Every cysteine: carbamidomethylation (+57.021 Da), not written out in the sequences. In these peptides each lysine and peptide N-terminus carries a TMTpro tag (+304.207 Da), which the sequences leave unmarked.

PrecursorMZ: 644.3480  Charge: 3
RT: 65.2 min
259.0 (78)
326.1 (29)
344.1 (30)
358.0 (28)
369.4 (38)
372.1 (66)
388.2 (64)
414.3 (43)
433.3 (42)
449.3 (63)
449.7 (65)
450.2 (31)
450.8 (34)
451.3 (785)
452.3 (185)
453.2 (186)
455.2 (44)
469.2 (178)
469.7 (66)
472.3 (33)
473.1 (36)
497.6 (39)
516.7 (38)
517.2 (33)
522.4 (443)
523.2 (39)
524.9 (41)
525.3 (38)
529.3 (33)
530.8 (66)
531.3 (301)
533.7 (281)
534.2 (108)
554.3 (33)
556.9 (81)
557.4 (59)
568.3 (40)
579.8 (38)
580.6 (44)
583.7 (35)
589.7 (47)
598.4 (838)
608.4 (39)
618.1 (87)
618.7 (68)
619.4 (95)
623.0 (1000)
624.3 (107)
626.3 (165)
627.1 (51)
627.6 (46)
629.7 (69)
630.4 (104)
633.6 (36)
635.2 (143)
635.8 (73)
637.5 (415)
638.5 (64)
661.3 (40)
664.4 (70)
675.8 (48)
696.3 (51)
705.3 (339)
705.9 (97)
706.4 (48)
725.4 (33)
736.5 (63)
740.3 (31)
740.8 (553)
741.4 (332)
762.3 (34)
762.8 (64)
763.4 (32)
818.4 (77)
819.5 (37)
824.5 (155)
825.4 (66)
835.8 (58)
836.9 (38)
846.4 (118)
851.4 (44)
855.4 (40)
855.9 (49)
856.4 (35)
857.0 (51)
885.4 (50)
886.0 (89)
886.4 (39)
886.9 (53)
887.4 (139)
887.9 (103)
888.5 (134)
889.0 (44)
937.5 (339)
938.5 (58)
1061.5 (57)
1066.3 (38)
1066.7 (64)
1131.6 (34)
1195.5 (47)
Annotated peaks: 451.3: y1 +K; 522.4: y2 +A; 637.5: y3 +D; 736.5: y4 +V; 554.3: y7^2 +IEE; 725.4: b4; 824.5: b5 +V; 937.5: b6 +I; 469.2: b6^2; 533.7: b7^2 +E; 1195.5: b8 +E; 598.4: b8^2; 705.3: b10^2 +VD; 619.4: y3-H2O; 740.8: b11^2 or y11^2; 523.2: y2 13C; 638.5: y3 13C; 825.4: b5 13C; 938.5: b6 13C
Matches:
1. M[Oxidation]TGDVIEEVDAK | 99%
Mods: oxidation on M1; Theoretical neutral mass: 1930.0214 Da; Precursor mass error: +0.4 ppm; Share of listed intensity explained: 43%; Measured neutral mass: 1930.022 Da

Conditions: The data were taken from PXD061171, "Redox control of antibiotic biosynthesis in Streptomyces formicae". Origin (species): Streptomyces formicae. Conditions of this sample: material: whole-cell biomass; medium: SFM agar; time: 5 days growth. The enzyme used for digestion was trypsin. Instrument = Orbitrap Eclipse; fragmentation = CID. Fragment masses are of low resolution, good to about 0.5 m/z.